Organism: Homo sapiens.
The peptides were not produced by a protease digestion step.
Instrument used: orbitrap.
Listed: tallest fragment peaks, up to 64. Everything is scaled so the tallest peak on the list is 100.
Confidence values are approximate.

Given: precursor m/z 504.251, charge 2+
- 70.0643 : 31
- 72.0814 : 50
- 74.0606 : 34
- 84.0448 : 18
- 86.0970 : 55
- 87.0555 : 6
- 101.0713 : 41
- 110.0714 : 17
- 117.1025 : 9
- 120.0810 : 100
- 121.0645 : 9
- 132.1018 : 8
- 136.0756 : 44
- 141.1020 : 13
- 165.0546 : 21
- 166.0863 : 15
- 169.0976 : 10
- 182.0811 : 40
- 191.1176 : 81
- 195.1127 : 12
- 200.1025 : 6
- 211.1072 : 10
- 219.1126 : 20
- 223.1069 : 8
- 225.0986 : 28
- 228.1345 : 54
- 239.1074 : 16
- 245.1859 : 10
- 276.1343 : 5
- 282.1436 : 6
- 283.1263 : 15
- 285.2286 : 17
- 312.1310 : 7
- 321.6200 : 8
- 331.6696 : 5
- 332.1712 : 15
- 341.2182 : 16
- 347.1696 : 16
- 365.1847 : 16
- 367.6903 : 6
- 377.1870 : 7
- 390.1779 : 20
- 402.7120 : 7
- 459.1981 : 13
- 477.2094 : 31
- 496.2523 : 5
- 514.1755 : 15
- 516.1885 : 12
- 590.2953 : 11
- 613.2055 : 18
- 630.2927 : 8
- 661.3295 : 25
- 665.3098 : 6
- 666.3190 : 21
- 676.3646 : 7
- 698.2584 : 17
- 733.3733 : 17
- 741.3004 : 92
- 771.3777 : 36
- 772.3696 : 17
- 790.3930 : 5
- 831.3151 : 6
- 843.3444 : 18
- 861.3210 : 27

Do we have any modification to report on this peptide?
The answer is no.

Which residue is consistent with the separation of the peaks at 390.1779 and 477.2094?
For a gap of 87.0315, the match is serine (S), with residue mass 87.0320.

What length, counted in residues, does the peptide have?
The peptide has 9 residues.

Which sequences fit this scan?
AFQAISHSF
Confidence: very high, 99%

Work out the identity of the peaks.
166.0863 y1 +F
390.1779 y3 +HS
477.2094 y4 +S
239.1074 y4²⁺
590.2953 y5 +I
661.3295 y6 +A
219.1126 b2 +AF
347.1696 b3 +Q
459.1981 y4-H2O
771.3777 y7-H2O
772.3696 y7-NH3
191.1176 a2
312.1310 int SHS
84.0448 immonium Q-NH3
86.0970 immonium L/I
101.0713 immonium Q
110.0714 immonium H
120.0810 immonium F

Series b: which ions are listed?
b2 and b3.

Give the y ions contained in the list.
y1, y3, y4, y5 and y6.